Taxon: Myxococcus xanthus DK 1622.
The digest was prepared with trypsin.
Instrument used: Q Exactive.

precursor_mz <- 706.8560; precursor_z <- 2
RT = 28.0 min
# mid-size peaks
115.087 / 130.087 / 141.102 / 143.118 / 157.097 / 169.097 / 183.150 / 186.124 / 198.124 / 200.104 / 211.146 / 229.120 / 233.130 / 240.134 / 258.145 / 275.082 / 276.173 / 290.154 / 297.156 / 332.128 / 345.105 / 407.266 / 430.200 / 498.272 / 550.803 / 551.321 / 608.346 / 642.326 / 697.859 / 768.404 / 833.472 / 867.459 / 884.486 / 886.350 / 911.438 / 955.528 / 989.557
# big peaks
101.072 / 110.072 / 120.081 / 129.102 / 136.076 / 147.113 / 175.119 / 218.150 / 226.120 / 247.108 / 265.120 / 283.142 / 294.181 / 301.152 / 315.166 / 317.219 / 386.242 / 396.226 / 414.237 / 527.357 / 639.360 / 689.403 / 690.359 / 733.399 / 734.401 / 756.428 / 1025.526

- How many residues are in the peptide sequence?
  Length: 14 residues.

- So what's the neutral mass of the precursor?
  It is 1411.697 Da, since (m/z − 1.00728) × 2 gives that value.

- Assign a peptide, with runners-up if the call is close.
  1. LDGGDAQNDPIVAK - firm, 99%

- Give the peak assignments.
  {"y1-H2O": 129.102, "y2": 218.150, "y5": 527.357, "y1": 147.113, "y3": 317.219, "y7": 756.428, "imm Q": 101.072, "int(DGGD)": 345.105, "y1-NH3": 130.087, "y8-NH3": 867.459, "b9": 886.350, "y9": 955.528, "p-H2O 2+": 697.859, "y8": 884.486, "b2": 229.120, "a3": 258.145}

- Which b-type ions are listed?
  b2 and b9.